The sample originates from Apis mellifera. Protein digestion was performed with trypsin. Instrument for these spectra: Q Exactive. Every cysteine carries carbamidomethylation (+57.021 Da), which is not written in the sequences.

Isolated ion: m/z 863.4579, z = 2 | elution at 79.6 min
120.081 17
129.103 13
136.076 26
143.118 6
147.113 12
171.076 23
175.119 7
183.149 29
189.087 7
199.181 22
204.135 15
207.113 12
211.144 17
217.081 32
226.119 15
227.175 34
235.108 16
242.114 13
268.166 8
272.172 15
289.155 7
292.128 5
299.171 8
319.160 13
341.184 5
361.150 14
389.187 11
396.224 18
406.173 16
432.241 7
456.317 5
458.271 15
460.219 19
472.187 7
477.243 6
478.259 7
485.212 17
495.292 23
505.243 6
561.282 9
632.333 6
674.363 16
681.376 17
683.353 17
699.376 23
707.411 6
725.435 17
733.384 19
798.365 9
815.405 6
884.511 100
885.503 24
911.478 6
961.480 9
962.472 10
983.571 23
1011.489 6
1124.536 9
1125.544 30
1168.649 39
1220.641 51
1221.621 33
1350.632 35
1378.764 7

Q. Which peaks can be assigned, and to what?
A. 147.113 is y1 +K, 204.135 is y2 +G, 319.160 is y3 +D, 432.241 is y4 +I, 561.282 is y5 +E, 674.363 is y6 +L, 884.511 is y8 +PI, 983.571 is y9 +V, 1168.649 is y11 +GQ, 217.081 is b2 +SE, 129.103 is y1-H2O, 681.376 is y13-NH3²⁺, 189.087 is a2, 268.166 is int. PLG, 299.171 is int. LGQ, 396.224 is int. PLGQ, 495.292 is int. PLGQV

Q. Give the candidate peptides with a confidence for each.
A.
1. SEMPLGQVPILEIDGK: high, 99%

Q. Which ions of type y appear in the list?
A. y1, y2, y3, y4, y5, y6, y8, y9 and y11.

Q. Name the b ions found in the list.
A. b2.